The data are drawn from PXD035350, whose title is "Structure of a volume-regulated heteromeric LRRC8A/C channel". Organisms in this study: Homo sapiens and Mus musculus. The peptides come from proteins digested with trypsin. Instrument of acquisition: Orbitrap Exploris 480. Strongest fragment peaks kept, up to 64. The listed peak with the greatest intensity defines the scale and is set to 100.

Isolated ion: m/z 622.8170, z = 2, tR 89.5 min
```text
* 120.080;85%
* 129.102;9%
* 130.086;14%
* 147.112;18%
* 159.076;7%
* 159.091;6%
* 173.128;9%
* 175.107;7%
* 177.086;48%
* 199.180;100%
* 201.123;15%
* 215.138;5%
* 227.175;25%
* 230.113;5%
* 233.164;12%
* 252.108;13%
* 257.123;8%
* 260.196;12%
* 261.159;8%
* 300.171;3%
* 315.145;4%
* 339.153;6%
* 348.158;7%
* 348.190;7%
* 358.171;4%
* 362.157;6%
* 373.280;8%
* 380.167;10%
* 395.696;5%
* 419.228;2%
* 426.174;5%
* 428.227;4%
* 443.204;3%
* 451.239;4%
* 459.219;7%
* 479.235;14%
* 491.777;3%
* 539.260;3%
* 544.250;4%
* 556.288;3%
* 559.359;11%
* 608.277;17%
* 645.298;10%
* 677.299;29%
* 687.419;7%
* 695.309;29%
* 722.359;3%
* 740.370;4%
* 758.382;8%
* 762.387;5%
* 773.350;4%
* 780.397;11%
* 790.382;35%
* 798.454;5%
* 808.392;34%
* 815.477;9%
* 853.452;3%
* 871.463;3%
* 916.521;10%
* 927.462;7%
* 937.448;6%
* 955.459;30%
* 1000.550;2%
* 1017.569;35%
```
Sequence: HNQVESIFLSA
Reliability: 99%
Modifications: none
Precursor mass error: -0.2 ppm
Matched intensity: 55%
Cleavages seen: 8 of 10
Specificity: one end was not made by the enzyme
Order not shown by the fragments: H1-N2, S10-A11
Explained peaks:
ion	m/z
immonium F	120.080
y2-18	159.076
int. SI-28	173.128
y2	177.086
int. SI	201.123
int. IF-28	233.164
b2	252.108
int. IF	261.159
b6-18^2	339.153
b6^2	348.158
int. SIF	348.190
b3-18	362.157
b3	380.167
b7-18^2	395.696
y4-18	419.228
a4	451.239
b4	479.235
b5	608.277
b6-18	677.299
b6	695.309
a7	780.397
b7-18	790.382
b7	808.392
a8	927.462
b8-18	937.448
b8	955.459